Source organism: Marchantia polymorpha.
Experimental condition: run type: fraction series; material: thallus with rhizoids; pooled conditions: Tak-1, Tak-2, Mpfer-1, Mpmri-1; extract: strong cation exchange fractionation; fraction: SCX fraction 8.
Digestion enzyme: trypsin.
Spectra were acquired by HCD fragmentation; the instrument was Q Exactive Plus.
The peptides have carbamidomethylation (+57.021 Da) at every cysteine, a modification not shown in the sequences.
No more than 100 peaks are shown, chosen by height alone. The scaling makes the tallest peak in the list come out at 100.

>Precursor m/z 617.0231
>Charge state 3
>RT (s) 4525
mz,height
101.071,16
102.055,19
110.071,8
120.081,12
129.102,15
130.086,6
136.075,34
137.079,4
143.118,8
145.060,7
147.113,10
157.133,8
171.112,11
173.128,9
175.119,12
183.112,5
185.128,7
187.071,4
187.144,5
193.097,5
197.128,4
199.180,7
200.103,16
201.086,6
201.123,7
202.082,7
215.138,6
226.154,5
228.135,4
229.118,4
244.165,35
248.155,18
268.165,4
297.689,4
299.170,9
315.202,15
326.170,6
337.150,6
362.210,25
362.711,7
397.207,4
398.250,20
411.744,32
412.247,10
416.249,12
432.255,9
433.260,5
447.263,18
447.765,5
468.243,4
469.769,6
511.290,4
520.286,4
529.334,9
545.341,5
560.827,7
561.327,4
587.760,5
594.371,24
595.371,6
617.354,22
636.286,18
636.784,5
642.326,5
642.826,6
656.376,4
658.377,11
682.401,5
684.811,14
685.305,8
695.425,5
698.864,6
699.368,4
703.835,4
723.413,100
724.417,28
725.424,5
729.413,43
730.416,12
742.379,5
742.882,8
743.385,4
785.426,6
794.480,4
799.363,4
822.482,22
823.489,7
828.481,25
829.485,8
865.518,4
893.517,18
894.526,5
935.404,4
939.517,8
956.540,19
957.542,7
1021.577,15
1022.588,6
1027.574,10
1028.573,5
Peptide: RAVAPVEVAQVAEITAPK, probability 99%
Mods: none
Theoretical neutral mass: 1848.0469 Da
Error: +0.3 ppm
Intensity explained: 72%
Bonds covered: 14 of 17
Neutral mass: 1848.047 Da
Order taken from the database: R1-A4
Assignments:
* 101.071 = Imm-Q
* 102.055 = Imm-E
* 129.102 = y(1)-H2O
* 130.086 = y(1)-NH3
* 143.118 = internal-AV-CO
* 147.113 = y(1)
* 171.112 = internal-AV
* 187.144 = internal-IT-CO
* 197.128 = internal-PV
* 200.103 = internal-AQ
* 201.086 = internal-AE
* 201.123 = internal-VE-CO
* 215.138 = internal-IT
* 226.154 = y(2)-H2O
* 228.135 = internal-QV
* 229.118 = internal-VE
* 244.165 = y(2)
* 248.155 = b(5)^2
* 268.165 = internal-VAP
* 297.689 = b(6)^2
* 299.170 = internal-VAQ
* 315.202 = y(3)
* 326.170 = internal-PVE
* 362.210 = b(7)^2
* 362.711 = b(7)^2 13C
* 397.207 = internal-APVE
* 398.250 = b(4)
* 411.744 = b(8)^2
* 412.247 = b(8)^2 13C
* 416.249 = y(4)
* 447.263 = b(9)^2
* 447.765 = b(9)^2 13C
* 469.769 = y(9)-H2O^2
* 511.290 = b(10)^2
* 529.334 = y(5)
* 560.827 = b(11)^2
* 561.327 = b(11)^2 13C
* 594.371 = b(6)
* 595.371 = b(6) 13C
* 658.377 = y(6)
* 723.413 = b(7)
* 724.417 = b(7) 13C
* 725.424 = b(7) 13C2
* 729.413 = y(7)
* 730.416 = y(7) 13C
* 822.482 = b(8)
* 823.489 = b(8) 13C
* 828.481 = y(8)
* 829.485 = y(8) 13C
* 865.518 = a(9)
* 893.517 = b(9)
* 894.526 = b(9) 13C
* 939.517 = y(9)-NH3
* 956.540 = y(9)
* 957.542 = y(9) 13C
* 1021.577 = b(10)
* 1022.588 = b(10) 13C
* 1027.574 = y(10)
* 1028.573 = y(10) 13C
Probable co-eluting peptide: SGGYSIEDNELHIGLSR [z=3] - b(2) 145.060, y(1) 175.119, b(3) 202.082, y(4) 432.255, y(5) 545.341, y(6) 682.401